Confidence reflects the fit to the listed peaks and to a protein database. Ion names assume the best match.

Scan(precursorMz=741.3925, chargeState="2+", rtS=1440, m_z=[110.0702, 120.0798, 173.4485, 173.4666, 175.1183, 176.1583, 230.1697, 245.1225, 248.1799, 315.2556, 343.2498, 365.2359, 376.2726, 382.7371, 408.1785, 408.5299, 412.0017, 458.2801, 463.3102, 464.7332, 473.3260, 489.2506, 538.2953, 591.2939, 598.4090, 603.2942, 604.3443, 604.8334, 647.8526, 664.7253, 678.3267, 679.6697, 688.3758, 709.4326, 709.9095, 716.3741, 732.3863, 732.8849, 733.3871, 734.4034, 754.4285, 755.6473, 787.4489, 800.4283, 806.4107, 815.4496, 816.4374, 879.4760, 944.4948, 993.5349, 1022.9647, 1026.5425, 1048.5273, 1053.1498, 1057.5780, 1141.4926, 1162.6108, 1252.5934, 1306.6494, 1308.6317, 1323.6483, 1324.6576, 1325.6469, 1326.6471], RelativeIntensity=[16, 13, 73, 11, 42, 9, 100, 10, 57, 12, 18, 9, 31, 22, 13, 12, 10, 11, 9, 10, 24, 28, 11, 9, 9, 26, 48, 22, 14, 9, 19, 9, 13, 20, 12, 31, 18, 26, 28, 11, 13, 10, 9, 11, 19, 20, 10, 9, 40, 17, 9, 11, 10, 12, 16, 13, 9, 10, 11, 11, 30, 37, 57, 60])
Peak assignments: y1 175.12; y4 538.30; y7 879.48; y8 993.53; b3 489.25; b4 603.29; b5 716.37; b6 815.45; b7 944.49; b8 1057.58; y2-NH3 245.12; a6 787.45; prec-H2O²⁺ 732.39; prec-NH3²⁺ 732.88; cleaved tag 230.17; prec-NH3²⁺ isotope 733.39
ID: [+229.1629]-GSDNIVEIYSR 99%
Molecular formula: C61[13C]4H105N16[15N]O22 | Matched intensity: 32% | Bond coverage: 7 of 10 | Observed mass: 1480.770 Da | Residues the ladder does not order: G1-D3, Y9-S10

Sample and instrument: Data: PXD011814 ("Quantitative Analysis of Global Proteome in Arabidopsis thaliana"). Sample species: Arabidopsis thaliana. Sample conditions: material: seedling. Digestion protease: trypsin. Acquired on Q Exactive with HCD.